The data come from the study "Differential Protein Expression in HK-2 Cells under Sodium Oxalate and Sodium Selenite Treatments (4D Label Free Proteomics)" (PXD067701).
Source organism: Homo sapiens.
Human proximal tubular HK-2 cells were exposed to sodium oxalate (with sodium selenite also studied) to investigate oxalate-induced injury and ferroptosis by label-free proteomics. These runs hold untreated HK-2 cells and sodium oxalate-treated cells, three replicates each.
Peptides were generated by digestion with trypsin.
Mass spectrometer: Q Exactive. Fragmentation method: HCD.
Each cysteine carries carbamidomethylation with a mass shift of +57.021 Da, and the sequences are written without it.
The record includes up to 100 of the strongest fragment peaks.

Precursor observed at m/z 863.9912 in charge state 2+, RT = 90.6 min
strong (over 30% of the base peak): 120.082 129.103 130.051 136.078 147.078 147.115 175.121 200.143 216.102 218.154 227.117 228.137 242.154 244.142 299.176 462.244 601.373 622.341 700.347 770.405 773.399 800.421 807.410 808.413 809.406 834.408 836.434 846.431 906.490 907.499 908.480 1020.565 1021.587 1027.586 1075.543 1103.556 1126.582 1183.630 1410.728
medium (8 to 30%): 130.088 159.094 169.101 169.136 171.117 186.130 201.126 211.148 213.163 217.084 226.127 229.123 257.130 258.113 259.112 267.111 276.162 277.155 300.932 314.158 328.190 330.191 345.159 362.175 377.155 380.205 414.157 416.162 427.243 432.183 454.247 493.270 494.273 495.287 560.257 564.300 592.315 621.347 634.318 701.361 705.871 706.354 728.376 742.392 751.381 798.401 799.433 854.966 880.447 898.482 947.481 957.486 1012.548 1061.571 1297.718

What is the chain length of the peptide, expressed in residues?
Residue count: 16.

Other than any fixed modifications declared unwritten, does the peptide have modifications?
No modification to report.

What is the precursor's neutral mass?
Neutral mass: 1725.968 Da; formula: (m/z − 1.00728) × 2.

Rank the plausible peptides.
SRPPFDVVIDGLNVAK (prob. 0.99)

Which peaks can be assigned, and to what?
imm(F) (120.082), y(1)-H2O+ (129.103), y(1)-NH3+ (130.088), y(1)+ (147.115), y(2)-H2O+ (200.143), y(2)-NH3+ (201.126), y(2)+ (218.154), b(2)-H2O+ (226.127), b(2)-NH3+ (227.117), b(2)+ (244.142), int VID (328.190), int FDV (362.175), b(11)++ (592.315), y(6)+ (601.373), b(6)+ (700.347), b(13)++ (705.871), precursor-H2O++ (854.966), b(8)+ (898.482), b(10)+ (1126.582), b(11)+ (1183.630), b(13)+ (1410.728)

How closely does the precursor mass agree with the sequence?
Referenced to the computed m/z of 863.9780, the error is +15.3 ppm.